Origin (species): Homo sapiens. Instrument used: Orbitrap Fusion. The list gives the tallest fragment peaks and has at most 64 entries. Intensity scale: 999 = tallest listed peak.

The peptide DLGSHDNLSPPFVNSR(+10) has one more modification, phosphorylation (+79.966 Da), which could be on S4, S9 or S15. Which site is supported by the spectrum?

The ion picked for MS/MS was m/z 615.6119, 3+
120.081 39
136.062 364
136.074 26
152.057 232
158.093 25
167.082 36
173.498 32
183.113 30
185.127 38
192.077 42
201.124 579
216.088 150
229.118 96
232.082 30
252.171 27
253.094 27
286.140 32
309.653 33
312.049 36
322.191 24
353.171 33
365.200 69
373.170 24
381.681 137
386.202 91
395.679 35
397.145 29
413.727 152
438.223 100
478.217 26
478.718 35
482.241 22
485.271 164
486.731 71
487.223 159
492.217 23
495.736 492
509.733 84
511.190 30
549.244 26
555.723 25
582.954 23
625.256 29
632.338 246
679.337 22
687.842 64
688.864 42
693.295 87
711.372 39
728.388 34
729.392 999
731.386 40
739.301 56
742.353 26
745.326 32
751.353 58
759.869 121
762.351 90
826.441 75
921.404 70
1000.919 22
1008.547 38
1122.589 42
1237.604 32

Supporting ion data: b4 at 373.170, b6 at 625.256 and b7 at 739.301. Fit: S9, not S4. Judged by y4 at 485.271, y5 at 632.338 and y6 at 729.392, the fit is to S9 and not to S15. Assigned site S9: DLGSHDNLS(ph)PPFVNSR(+10).

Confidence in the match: 99%
Assigned peaks: 120.081 -> immonium F, 185.127 -> y1, 201.124 -> a2, 229.118 -> b2, 253.094 -> HD internal, 286.140 -> b3, 365.200 -> y6²⁺, 373.170 -> b4, 386.202 -> y3, 397.145 -> GSHD internal, 413.727 -> y7²⁺, 485.271 -> y4, 492.217 -> b5-H2O, 509.733 -> b10-H3PO4²⁺, 582.954 -> precursor-H3PO4³⁺, 625.256 -> b6, 632.338 -> y5, 687.842 -> y12-H3PO4²⁺, 729.392 -> y6, 739.301 -> b7, 759.869 -> y14-H3PO4²⁺, 826.441 -> y7, 921.404 -> b9-H3PO4, 1008.547 -> y9-H3PO4, 1122.589 -> y10-H3PO4